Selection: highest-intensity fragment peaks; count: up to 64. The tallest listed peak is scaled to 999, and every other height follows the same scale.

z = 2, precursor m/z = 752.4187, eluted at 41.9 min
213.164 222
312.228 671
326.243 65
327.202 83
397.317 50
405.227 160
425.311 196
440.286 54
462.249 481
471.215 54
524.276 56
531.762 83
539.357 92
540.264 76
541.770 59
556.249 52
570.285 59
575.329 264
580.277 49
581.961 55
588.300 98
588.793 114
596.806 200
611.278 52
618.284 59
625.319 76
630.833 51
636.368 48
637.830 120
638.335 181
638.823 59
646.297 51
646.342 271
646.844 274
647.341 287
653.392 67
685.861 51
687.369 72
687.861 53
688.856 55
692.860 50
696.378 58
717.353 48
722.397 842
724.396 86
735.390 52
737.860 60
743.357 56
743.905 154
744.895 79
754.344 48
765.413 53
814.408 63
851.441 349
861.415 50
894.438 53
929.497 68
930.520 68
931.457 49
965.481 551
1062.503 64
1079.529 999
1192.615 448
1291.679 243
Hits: {"IVVLNNEFLGMVR": "confident, 99%"}
Modified residues: none
Elemental formula: C68H114N18O18S
Theoretical neutral mass: 1502.8279 Da
Precursor error: -3.4 ppm
Intensity explained: 78%
Cleavages seen: 9 of 12
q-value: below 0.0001
Measured neutral mass: 1502.823 Da
Peaks accounted for:
y3 405.227
y4 462.249
y5 575.329
y6 722.397
y7 851.441
y8 965.481
y9 1079.529
y9²⁺ 540.264
y10 1192.615
y10²⁺ 596.806
y11 1291.679
y11²⁺ 646.342
b3 312.228
b4 425.311
b5 539.357
b6 653.392
b8 929.497
y9-NH3 1062.503
y9-NH3²⁺ 531.762
y10-NH3²⁺ 588.300
y11-NH3²⁺ 637.830
y12-NH3²⁺ 687.369
b6-NH3 636.368
b7-NH3 765.413
a4 397.317
parent-NH3²⁺ 743.905
int. VLN 327.202
int. LNNE 471.215
y11-NH3²⁺ M+1 638.335
y11²⁺ M+1 646.844
y11²⁺ M+2 647.341

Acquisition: Derived from Flavobacterium sp. F52. Cleaved with trypsin. Analysis was carried out on Orbitrap Fusion.